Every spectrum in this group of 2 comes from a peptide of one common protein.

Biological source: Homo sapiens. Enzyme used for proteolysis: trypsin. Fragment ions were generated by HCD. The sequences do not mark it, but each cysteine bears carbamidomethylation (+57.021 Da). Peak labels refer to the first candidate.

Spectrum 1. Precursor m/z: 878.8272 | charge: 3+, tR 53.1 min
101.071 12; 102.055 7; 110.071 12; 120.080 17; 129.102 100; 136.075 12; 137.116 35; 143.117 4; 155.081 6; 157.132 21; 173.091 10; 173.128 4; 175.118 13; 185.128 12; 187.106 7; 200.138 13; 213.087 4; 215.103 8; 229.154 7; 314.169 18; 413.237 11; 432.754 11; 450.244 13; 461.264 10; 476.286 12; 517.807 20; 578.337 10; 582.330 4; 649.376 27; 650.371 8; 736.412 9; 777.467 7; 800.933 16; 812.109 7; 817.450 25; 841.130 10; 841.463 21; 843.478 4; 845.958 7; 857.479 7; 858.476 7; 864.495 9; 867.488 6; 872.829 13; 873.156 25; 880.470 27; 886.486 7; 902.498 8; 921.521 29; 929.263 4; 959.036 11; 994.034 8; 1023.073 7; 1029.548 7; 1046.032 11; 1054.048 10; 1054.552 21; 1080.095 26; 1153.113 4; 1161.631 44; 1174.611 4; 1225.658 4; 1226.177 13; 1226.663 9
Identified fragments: Imm-Q at 101.071; Imm-E at 102.055; Imm-F at 120.080; Imm-Y at 136.075; a2 at 157.132; y1 at 175.118; b2 at 185.128; AK internal at 200.138; y8(2+) at 432.754; y4 at 450.244; y9(2+) at 461.264; b4 at 476.286; y10(2+) at 517.807; y5 at 578.337; y11(2+) at 582.330; y6 at 649.376; b12(2+) at 736.412; y7 at 777.467; b13(2+) at 800.933; y21(3+) at 817.450; y22(3+) at 841.130; y22(3+) isotope at 841.463; y15(2+) at 845.958; b14(2+) at 857.479; y8 at 864.495; parent-18(3+) at 872.829; parent-17(3+) at 873.156; y16(2+) at 902.498; y9 at 921.521; y17(2+) at 959.036; y18(2+) at 1023.073; y19(2+) at 1080.095; y20-17(2+) at 1153.113; y20(2+) at 1161.631; y21(2+) at 1225.658
Best hit: LAKYNQLLRIEEELGSKAKFAGR (confidence 0.99)

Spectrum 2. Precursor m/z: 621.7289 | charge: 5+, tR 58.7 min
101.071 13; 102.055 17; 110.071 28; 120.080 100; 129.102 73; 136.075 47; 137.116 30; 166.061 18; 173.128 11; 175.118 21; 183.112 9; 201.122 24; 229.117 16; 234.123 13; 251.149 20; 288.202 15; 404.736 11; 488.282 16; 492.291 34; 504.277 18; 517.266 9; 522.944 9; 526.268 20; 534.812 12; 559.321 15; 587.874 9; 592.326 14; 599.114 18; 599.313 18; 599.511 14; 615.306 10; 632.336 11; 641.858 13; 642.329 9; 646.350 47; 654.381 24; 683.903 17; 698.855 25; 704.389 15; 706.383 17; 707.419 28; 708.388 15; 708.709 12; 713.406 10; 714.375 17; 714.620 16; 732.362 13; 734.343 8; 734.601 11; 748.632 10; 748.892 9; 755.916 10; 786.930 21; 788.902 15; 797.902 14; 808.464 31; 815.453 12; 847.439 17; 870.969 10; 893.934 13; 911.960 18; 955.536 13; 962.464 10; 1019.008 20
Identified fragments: Imm-E at 102.055; Imm-H at 110.071; Imm-F at 120.080; TV-28 internal at 173.128; y1 at 175.118; TV-18 internal at 183.112; TV internal at 201.122; VE internal at 229.117; b2 at 251.149; y7(2+) at 404.736; y4 at 492.291; y13(3+) at 504.277; b9-18(2+) at 526.268; y9(2+) at 534.812; y10(2+) at 592.326; y26(5+) at 599.114; y26(5+) isotope at 599.313; y26(5+) 2nd isotope at 599.511; y11(2+) at 641.858; b12(2+) at 698.855; y12(2+) at 706.383; y6 at 707.419; y13(2+) at 755.916; b14-18(2+) at 788.902; b14(2+) at 797.902; y7 at 808.464; b15(2+) at 847.439; b16(2+) at 911.960; y8 at 955.536; b18(2+) at 1019.008
Best hit: IHAREIFDSRGNPTVEVDLFTSKGLFR (confidence 0.99)

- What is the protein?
  Alpha-enolase (ENO1, P06733).

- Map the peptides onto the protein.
  IHAREIFDSRGNPTVEVDLFTSKGLFR (6-32), LAKYNQLLRIEEELGSKAKFAGR (404-426).

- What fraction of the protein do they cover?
  50 of the 434 residues, or 12%.